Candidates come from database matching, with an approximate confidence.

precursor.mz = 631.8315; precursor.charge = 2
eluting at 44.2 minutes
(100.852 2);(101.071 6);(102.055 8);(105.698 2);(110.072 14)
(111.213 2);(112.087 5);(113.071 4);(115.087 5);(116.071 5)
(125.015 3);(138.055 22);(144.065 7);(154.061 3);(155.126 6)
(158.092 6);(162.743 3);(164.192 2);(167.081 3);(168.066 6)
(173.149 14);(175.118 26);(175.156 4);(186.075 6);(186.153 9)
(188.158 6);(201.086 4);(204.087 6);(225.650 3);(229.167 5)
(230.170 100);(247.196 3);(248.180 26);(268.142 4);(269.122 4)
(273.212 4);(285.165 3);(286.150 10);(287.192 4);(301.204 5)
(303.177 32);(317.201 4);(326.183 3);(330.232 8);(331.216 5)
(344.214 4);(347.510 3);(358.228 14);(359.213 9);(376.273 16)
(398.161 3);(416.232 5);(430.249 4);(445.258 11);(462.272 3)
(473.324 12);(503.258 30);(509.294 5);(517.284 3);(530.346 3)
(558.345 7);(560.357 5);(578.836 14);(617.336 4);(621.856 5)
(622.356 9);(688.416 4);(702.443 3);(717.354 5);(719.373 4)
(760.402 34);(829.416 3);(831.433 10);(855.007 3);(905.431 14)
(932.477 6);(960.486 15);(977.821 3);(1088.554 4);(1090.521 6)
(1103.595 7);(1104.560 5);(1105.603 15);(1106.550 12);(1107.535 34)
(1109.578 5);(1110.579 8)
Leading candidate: (tmt)-QSISDAEQR, probability 0.99
Modifications: a TMT 6/10/11-plex tag on the N-terminus
Chemical formula: C48[13C]4H88N15[15N]O20
Mass error: +1.5 ppm
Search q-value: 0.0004
Protein match: Keratin, type II cytoskeletal 1 (KRT1, P04264)
Precursor neutral mass: 1261.648 Da
Stretches of unproven order: S4-D5
Labelled peaks:
intact tag	230.17
b5	760.40
y2	303.18
y4	503.26
y1	175.12
b7	960.49
y8	905.43
b1	358.23
b2	445.26
b6	831.43
y2-NH3	286.15
a1	330.23
imm(E)	102.06
b3	558.35
imm(Q)	101.07
y1-NH3	158.09
imm(R-NH3)	112.09
a3	530.35
y2-H2O	285.17

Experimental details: Sampled organism(s): Equus caballus. Proteins were proteolysed with trypsin. Analysis was carried out on Q Exactive Plus.